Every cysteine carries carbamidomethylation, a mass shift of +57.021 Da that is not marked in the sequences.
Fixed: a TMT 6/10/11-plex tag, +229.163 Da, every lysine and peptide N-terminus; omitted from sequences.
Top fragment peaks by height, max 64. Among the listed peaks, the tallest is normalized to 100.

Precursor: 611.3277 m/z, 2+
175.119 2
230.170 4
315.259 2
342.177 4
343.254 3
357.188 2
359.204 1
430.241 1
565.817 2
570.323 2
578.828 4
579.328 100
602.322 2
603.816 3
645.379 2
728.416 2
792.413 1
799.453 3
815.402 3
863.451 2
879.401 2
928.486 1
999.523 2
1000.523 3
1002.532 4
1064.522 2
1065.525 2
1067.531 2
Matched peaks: 579.33 (parent-CH4SO 2+), 230.17 (cleaved tag), 342.18 (y3-NH3), 815.40 (y9-CH4SO), 799.45 (b7-CH4SO), 343.25 (b1), 175.12 (y1), 315.26 (a1), 863.45 (b7), 728.42 (b6-CH4SO), 879.40 (y9), 602.32 (parent-H2O 2+), 645.38 (b5), 792.41 (b6), 359.20 (y3), 430.24 (y4)
Peptide: LGSSAM(+15.99)APSR (prob. 90%)
Modifications: oxidation on M6 | Formula: C47[13C]4H89N14[15N]O17S | Mass error: +1.8 ppm | Intensity explained: 83% | Cleavages seen: 5 of 9 | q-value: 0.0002 | From protein: Isoform 2 of Triosephosphate isomerase (TPI1, P60174-3) | Observed mass: 1220.641 Da | Stretches of unproven order: G2-A5, P8-S9

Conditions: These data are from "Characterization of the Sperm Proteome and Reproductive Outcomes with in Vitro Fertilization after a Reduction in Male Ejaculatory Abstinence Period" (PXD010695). The sample originates from Homo sapiens. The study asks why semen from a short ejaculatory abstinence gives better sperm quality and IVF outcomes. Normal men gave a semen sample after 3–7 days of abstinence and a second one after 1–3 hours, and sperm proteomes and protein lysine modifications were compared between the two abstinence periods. Experimental condition: material: sperm from semen; clinical group: normal. Digested with trypsin. Acquisition: HCD on Orbitrap Fusion.